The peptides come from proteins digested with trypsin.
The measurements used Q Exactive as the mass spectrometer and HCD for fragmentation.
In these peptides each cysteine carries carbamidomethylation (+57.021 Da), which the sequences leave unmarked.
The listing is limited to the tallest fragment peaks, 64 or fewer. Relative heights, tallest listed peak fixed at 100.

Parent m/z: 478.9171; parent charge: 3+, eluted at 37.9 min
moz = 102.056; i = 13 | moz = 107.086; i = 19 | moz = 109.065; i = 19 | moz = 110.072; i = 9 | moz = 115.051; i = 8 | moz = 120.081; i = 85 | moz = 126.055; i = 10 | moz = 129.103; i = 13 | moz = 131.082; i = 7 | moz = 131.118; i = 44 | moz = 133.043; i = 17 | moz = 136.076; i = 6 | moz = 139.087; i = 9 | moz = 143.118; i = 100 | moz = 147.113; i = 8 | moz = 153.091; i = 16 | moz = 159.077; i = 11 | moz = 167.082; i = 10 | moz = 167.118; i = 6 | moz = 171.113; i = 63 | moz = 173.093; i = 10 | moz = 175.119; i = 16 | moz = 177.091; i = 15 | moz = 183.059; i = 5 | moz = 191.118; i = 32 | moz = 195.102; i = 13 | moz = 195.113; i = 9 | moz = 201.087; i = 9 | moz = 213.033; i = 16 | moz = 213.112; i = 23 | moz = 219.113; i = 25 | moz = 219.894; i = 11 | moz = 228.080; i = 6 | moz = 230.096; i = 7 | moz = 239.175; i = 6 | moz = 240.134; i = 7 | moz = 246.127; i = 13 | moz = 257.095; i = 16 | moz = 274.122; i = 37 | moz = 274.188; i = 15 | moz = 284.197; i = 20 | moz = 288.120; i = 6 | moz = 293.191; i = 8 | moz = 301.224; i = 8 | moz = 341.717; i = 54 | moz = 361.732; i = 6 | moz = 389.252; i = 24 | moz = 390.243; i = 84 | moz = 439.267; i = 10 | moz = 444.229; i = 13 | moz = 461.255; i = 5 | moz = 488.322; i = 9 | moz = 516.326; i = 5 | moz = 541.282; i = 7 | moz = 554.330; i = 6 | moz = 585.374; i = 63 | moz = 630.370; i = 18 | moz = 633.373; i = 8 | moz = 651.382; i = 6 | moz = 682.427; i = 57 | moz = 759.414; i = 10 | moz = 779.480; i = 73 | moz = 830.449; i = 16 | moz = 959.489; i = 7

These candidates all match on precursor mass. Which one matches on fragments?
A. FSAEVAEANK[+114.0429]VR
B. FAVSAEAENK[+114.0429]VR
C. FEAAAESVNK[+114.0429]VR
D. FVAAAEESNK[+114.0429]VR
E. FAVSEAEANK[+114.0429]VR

B, namely FAVSAEAENK[+114.0429]VR. How many b and y ions does each candidate match? 5 for A, 8 for B, 4 for C, 4 for D and 6 for E.

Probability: 99%
What each peak is: 120.08 immonium F, 191.12 a2, 219.11 b2, 630.37 y4, 175.12 y1, 830.45 y6, 274.19 y2, 102.06 immonium E, 759.41 y5, 959.49 y7, 516.33 y3